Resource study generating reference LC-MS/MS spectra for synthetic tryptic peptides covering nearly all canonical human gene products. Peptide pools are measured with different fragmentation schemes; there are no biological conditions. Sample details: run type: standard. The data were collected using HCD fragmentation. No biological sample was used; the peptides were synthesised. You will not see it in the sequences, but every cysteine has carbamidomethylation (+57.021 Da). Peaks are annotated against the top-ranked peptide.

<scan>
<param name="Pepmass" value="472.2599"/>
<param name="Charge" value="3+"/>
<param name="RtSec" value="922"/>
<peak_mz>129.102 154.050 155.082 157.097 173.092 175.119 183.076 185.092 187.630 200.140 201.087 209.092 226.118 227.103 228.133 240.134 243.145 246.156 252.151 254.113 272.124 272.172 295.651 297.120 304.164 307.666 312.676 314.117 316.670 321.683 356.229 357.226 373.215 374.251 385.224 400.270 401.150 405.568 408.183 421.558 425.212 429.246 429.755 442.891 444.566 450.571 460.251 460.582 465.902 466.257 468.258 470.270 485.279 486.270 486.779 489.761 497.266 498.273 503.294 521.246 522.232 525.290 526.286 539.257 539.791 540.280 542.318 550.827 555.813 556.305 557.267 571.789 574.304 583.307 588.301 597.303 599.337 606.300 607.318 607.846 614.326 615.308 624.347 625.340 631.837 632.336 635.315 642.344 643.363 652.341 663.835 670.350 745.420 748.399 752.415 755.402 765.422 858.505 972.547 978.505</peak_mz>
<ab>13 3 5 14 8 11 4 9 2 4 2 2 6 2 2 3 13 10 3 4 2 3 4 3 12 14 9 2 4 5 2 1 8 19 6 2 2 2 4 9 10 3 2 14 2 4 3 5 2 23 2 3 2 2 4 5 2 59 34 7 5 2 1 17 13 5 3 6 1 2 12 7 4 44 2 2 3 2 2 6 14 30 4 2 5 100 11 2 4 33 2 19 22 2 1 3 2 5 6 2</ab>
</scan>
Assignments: 175.119 is y1 +R | 246.156 is y2 +A | 374.251 is y3 +K | 187.630 is y3(2+) | 503.294 is y4 +E | 252.151 is y4(2+) | 632.336 is y5 +E | 316.670 is y5(2+) | 745.420 is y6 +I | 373.215 is y6(2+) | 858.505 is y7 +I | 429.755 is y7(2+) | 972.547 is y8 +N | 486.779 is y8(2+) | 550.827 is y9(2+) +K | 607.846 is y10(2+) +N | 405.568 is y10(3+) | 643.363 is y11(2+) +A | 429.246 is y11(3+) | 201.087 is b2 +EA | 557.267 is b5 +NKN | 670.350 is b6 +I | 357.226 is y3-NH3 | 485.279 is y4-H2O | 486.270 is y4-NH3 | 243.145 is y4-H2O(2+) | 614.326 is y5-H2O | 615.308 is y5-NH3 | 307.666 is y5-H2O(2+) | 599.337 is y10-NH3(2+) | 183.076 is b2-H2O | 297.120 is b3-H2O | 425.212 is b4-H2O | 539.257 is b5-H2O | 652.341 is b6-H2O | 765.422 is b7-H2O | 173.092 is a2 | 466.257 is precursor-H2O(3+) | 200.140 is int. KA | 228.133 is int. NI | 356.229 is int. KNI | 470.270 is int. NKNI
Proposed sequence: EANKNIIEEKAR, probability 0.99
Calculated monoisotopic mass: 1413.7576 Da | Order not shown by the fragments: none